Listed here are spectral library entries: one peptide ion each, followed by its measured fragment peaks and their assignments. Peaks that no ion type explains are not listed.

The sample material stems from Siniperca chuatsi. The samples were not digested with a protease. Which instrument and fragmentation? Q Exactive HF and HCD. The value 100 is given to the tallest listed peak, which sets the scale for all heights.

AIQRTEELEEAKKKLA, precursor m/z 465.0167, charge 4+
-----
[101.071,5] [imm. Q]
[102.055,24] [imm. E]
[157.134,100] [a2]
[185.128,22] [b2]
[203.140,6] [y2]
[329.733,11] [y6++]
[331.233,5] [y3]
[385.251,7] [y7-H2O++]
[394.255,4] [y7++]
[449.768,5] [y8-H2O++]
[515.325,4] [y9++]
[515.626,5] [y13+++]
[552.308,11] [b14+++]
[552.641,20] [b14+++ isotope]
[558.313,59] [y14+++]
[587.418,4] [y5]
[596.007,13] [y15+++]
[658.459,5] [y6]
[787.499,5] [y7]
-----
Posterior probability: 99%

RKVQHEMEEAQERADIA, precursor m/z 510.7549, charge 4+
-----
[101.071,10] [imm. Q]
[102.055,23] [imm. E]
[104.053,5] [imm. M]
[110.072,20] [imm. H]
[185.129,4] [y2-H2O]
[203.139,5] [y2]
[325.199,22] [b5++]
[343.171,5] [int. RAD]
[380.712,5] [b6-H2O++]
[381.209,5] [b6-NH3++]
[389.720,48] [b6++]
[455.239,23] [b7++]
[472.215,7] [int. ERAD]
[519.758,21] [b8++]
[551.266,7] [b13+++]
[575.285,4] [b9-H2O++]
[584.282,25] [b9++]
[613.291,100] [b15+++]
[619.804,7] [b10++]
[649.382,7] [b5]
[650.986,4] [b16+++]
[674.348,6] [y6]
[778.430,5] [b6]
[919.435,17] [b15++]
-----
Posterior probability: 99%

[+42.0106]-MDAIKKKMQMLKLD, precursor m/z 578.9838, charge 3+
-----
[104.053,39] [imm. M]
[134.045,13] [y1]
[146.063,100] [a1]
[174.058,71] [b1]
[247.129,18] [y2]
[289.085,56] [b2]
[360.123,36] [b3]
[375.222,25] [y3]
[521.297,13] [y13+++]
[567.818,8] [y9++]
[631.866,26] [y10++]
[680.856,28] [b11++]
[715.412,17] [y12-NH3++]
[744.911,11] [b12++]
[781.443,15] [y13++]
-----
Posterior probability: 99%

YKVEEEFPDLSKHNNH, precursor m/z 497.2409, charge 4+
-----
[102.055,26] [imm. E]
[110.072,20] [imm. H]
[120.081,100] [imm. F]
[136.076,25] [imm. Y]
[156.077,24] [y1]
[261.115,4] [y4++]
[292.167,7] [b2]
[326.171,6] [int. PDL]
[354.509,23] [y9+++]
[368.677,4] [y6++]
[384.162,8] [y3]
[388.137,4] [int. EEE]
[425.220,16] [y7++]
[474.219,5] [y8-NH3++]
[482.736,12] [y8++]
[502.261,4] [b4-H2O]
[521.218,9] [y4]
[522.749,12] [y9-NH3++]
[531.260,39] [y9++]
[649.317,9] [b5]
[736.347,8] [y6]
[760.355,4] [b6-H2O]
[778.363,12] [b6]
-----
Posterior probability: 99%

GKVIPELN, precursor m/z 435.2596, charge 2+
-----
[102.055,5] [imm. E]
[116.035,3] [y1-NH3]
[133.061,100] [y1]
[169.097,4] [b2-NH3]
[183.149,3] [int. IP-CO]
[185.165,5] [int. VI-CO]
[186.124,33] [b2]
[199.108,18] [int. PE-CO]
[211.145,2] [int. IP]
[213.160,3] [int. VI]
[215.139,3] [int. EL-CO]
[227.103,67] [int. PE]
[229.119,10] [y2-NH3]
[243.135,3] [int. EL]
[246.145,32] [y2]
[248.168,3] [b5++]
[257.198,3] [a3]
[267.182,27] [b3-H2O]
[285.192,27] [b3]
[322.176,1] [int. IPE-H2O]
[340.187,35] [int. IPE]
[341.254,8] [int. KVI]
[357.178,2] [y3-H2O]
[370.283,21] [a4]
[375.188,4] [y3]
[380.266,4] [b4-H2O]
[381.251,5] [b4-NH3]
[398.276,46] [b4]
[439.256,1] [int. VIPE]
[454.228,4] [y4-H2O]
[455.214,14] [y4-NH3]
[472.240,34] [y4]
[495.332,2] [b5]
[596.378,7] [a6]
[606.360,5] [b6-H2O]
[624.372,21] [b6]
[737.455,3] [b7]
-----
Posterior probability: 99%

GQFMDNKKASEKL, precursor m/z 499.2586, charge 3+
-----
[101.071,12] [imm. Q]
[102.055,31] [imm. E]
[104.053,13] [imm. M]
[120.081,100] [imm. F]
[132.102,13] [y1]
[158.093,6] [a2]
[169.061,36] [b2-NH3]
[186.088,46] [b2]
[260.198,13] [y2]
[459.279,7] [y8++]
[516.778,10] [y9++]
[547.303,10] [y5]
[582.307,16] [y10++]
[647.324,7] [y11-NH3++]
[655.845,25] [y11++]
[675.401,7] [y6]
-----
Posterior probability: 99%